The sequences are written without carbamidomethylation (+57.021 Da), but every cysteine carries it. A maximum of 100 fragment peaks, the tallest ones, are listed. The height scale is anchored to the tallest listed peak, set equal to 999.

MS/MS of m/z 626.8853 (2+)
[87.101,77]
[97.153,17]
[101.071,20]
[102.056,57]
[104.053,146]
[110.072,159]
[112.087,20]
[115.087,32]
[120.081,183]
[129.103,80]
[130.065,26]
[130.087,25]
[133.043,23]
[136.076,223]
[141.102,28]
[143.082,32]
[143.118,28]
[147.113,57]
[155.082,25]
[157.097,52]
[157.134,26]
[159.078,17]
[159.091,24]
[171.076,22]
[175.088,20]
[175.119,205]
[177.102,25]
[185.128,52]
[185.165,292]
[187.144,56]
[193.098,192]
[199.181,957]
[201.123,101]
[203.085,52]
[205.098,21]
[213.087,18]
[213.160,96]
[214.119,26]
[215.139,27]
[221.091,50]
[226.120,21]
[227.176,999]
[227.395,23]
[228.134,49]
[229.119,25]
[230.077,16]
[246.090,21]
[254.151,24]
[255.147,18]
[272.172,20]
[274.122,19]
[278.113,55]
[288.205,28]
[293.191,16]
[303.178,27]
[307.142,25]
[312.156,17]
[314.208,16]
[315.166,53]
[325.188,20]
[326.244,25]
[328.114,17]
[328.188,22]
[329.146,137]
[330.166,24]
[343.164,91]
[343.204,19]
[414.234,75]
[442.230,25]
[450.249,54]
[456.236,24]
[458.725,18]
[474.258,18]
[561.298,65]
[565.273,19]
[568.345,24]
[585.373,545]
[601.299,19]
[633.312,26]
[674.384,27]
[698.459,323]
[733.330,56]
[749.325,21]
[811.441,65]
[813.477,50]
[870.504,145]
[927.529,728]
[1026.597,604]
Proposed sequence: ILVGGDIPVTLR, probability 0.99
Calculated monoisotopic mass: 1251.7551 Da | Precursor error: +0.8 ppm | Matched intensity: 68% | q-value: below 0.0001 | Species: Paracoccus denitrificans | Neutral mass: 1251.756 Da
Fragment matches: 175.119 [y1 +R] | 288.205 [y2 +L] | 585.373 [y5 +PVT] | 698.459 [y6 +I] | 813.477 [y7 +D] | 870.504 [y8 +G] | 927.529 [y9 +G] | 1026.597 [y10 +V] | 227.176 [b2 +IL] | 326.244 [b3 +V] | 568.345 [y5-NH3] | 199.181 [a2] | 129.103 [internal-VG-CO] | 157.097 [internal-VG] | 185.165 [internal-LV-CO] | 187.144 [internal-TL-CO] | 201.123 [internal-VT] | 213.160 [internal-LV] | 214.119 [internal-VGG] | 215.139 [internal-TL] | 229.119 [internal-DI] | 230.077 [internal-GGD] | 314.208 [internal-VTL] | 329.146 [internal-VGGD] | 343.164 [internal-GGDI] | 112.087 [immonium R-NH3]

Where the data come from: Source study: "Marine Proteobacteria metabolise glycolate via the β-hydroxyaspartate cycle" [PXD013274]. Source organism: Paracoccus denitrificans PD1222. The sample: strain: PD1222; material: cells; time: mid-exponential phase; extract: SDS lysate, tryptic peptides (SP3). Cleavage enzyme: trypsin. Instrument | Q Exactive.